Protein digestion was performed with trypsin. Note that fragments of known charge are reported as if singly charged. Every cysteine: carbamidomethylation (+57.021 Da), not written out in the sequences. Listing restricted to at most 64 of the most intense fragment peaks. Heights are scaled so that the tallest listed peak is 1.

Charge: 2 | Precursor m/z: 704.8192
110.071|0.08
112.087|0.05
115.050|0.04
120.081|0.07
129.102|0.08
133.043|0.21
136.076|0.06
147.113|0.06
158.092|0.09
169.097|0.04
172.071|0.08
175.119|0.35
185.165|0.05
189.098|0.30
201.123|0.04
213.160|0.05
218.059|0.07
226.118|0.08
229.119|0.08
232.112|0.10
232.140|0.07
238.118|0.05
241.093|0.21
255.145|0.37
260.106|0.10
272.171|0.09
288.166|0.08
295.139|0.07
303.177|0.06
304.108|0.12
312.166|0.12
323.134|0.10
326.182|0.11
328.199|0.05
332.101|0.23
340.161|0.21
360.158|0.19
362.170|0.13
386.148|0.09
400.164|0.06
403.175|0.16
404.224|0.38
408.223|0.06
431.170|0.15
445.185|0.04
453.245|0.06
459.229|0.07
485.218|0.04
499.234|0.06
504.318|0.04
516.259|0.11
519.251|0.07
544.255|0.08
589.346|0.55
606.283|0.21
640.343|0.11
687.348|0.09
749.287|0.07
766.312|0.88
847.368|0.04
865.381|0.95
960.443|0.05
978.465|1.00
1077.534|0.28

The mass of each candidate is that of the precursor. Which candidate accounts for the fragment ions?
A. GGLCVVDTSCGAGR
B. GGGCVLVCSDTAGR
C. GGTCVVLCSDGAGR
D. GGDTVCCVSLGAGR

B: GGGCVLVCSDTAGR.

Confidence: very high
Peak labels:
* 978.465 = y9
* 865.381 = y8
* 766.312 = y7
* 404.224 = y4
* 175.119 = y1
* 1077.534 = y10
* 332.101 = b4
* 606.283 = y6
* 133.043 = imm C(cam)
* 403.175 = a5
* 431.170 = b5
* 304.108 = a4
* 516.259 = a6
* 260.106 = CV internal
* 232.112 = CV-CO internal
* 158.092 = y1-NH3
* 544.255 = b6
* 172.071 = b3
* 218.059 = GC internal
* 519.251 = y5
* 232.140 = y2
* 749.287 = y7-NH3
* 303.177 = y3
* 213.160 = VL internal
* 185.165 = VL-CO internal
* 112.087 = imm R-NH3
* 115.050 = b2
* 847.368 = y8-H2O